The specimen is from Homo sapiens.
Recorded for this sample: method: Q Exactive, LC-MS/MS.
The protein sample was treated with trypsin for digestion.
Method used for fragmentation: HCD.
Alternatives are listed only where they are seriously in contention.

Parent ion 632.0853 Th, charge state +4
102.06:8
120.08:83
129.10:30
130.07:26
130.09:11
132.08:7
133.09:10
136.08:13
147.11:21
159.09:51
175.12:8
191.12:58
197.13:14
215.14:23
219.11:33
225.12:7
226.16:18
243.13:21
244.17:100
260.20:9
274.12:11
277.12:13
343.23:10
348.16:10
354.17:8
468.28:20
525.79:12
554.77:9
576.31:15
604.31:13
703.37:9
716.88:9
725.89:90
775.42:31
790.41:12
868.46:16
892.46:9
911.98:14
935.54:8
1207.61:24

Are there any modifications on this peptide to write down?
Yes. Reportable: deamidation on N14.

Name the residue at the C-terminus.
Lysine (K)

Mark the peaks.
ion	m/z
y1 +K	147.11
y2 +P	244.17
y3 +V	343.23
y8	935.54
y8++	468.28
y9++ +N(+0.98)	525.79
y10++ +T	576.31
y13++ +GEL	725.89
y14++ +V	775.42
y15++ +W	868.46
y16++ +S	911.98
b2 +AF	219.11
b3 +E	348.16
b6 +LEL	703.37
y1-H2O	129.10
y1-NH3	130.09
y2-H2O	226.16
y13-H2O++	716.88
a2	191.12
internal-VP	197.13
internal-LT	215.14
internal-EL-H2O	225.12
internal-EL	243.13
internal-SW	274.12
internal-FE	277.12
immonium E	102.06
immonium F	120.08
immonium W	159.09

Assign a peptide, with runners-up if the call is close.
AFELELSWVGELTN(+0.98)GRHEIVPK
Estimated confidence: 99%